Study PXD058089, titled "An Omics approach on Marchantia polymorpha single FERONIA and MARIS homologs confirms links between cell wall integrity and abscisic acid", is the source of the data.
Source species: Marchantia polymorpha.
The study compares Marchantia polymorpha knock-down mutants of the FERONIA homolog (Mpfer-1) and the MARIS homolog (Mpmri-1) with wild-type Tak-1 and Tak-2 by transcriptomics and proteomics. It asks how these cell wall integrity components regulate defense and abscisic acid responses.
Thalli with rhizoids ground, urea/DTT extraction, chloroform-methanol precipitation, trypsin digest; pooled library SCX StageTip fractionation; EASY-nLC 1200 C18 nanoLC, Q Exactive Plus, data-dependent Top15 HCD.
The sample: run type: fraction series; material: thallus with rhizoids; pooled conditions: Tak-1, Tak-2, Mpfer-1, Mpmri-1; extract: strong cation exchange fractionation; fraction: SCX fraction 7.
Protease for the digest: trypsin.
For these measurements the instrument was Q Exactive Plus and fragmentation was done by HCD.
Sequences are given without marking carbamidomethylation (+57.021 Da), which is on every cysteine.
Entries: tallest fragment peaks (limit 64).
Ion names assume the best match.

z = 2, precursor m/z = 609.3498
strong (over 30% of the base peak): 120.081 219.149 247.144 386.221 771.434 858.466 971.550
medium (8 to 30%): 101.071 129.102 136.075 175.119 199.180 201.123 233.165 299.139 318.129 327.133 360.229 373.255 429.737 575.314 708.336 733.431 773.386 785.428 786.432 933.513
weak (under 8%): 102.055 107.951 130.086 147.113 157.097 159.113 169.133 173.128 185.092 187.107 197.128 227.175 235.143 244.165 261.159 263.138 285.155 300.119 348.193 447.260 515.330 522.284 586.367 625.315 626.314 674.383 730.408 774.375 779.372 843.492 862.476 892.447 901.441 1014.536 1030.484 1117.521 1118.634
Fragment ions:
mz,ion
175.119,y1
373.255,y3
575.314,y5
674.383,y6
771.434,y7
386.221,y7 2+
858.466,y8
429.737,y8 2+
971.550,y9
247.144,b2
360.229,b3
447.260,b4
730.408,b7
219.149,a2
157.097,internal-SP-CO
159.113,internal-VS-CO
169.133,internal-PV-CO
173.128,internal-IS-CO
185.092,internal-SP
187.107,internal-VS
197.128,internal-PV
201.123,internal-IS
233.165,internal-FI-CO
261.159,internal-FI
348.193,internal-FIS
120.081,imm F
Likeliest peptide: VFISPVSDVVR
Assignment confidence: almost certain
PTMs: none | Share of listed intensity explained: 69% | Backbone bonds with an ion: 8 of 10 | Observed mass: 1216.685 Da | Residues the ladder does not order: V1-F2